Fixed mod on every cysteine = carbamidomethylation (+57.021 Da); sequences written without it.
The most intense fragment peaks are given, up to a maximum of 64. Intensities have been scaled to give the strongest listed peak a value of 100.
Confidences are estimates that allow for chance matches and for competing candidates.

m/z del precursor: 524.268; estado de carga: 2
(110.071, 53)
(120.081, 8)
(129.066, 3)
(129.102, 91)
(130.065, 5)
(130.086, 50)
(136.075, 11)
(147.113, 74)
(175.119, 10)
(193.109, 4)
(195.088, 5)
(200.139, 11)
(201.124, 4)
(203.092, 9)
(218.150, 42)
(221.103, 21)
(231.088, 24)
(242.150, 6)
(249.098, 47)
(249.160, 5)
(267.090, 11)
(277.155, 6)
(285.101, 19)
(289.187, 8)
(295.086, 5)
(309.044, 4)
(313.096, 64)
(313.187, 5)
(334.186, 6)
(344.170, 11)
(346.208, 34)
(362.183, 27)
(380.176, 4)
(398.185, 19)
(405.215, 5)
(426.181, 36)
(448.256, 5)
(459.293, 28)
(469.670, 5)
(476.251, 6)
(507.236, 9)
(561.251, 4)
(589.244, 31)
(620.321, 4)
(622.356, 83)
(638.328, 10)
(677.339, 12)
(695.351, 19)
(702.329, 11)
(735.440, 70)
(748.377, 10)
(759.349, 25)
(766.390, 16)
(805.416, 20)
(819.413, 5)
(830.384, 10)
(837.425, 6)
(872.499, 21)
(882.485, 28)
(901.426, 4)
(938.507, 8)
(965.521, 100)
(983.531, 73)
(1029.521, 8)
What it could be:
1. [Formyl]-M[Oxidation]HLYLGAAK 0.90
Calculated monoisotopic mass: 1046.5219 Da | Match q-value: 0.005 | Neutral mass: 1046.521 Da
Fragment ions:
ion	m/z
imm. H	110.071
int(GA)	129.066
y1-18	129.102
y1-17	130.086
imm. Y	136.075
y1	147.113
y2-18	200.139
y2-17	201.124
y2	218.150
int(LGA)	242.150
b2-64	249.098
int(LY-28)	249.160
int(LY)	277.155
a2	285.101
y3	289.187
b2-18	295.086
b2	313.096
int(LGAA)	313.187
y4	346.208
b3-64	362.183
b6^2+	380.176
a3	398.185
int(YLGA)	405.215
b3	426.181
y5	459.293
a4	561.251
b4	589.244
y6	622.356
b5-64	638.328
b6-64	695.351
b5	702.329
y7	735.440
b6	759.349
b7-64	766.390
b7	830.384
b8-64	837.425
y8	872.499
b8	901.426

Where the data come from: The biological source of the sample is Homo sapiens. The sample: strain: HEK293T; material: cell lysate pulldown; extract: neutravidin affinity pulldown. Enzyme: trypsin. Which instrument? Orbitrap Exploris 480. The software merged each recognised isotope cluster into one peak at charge 1.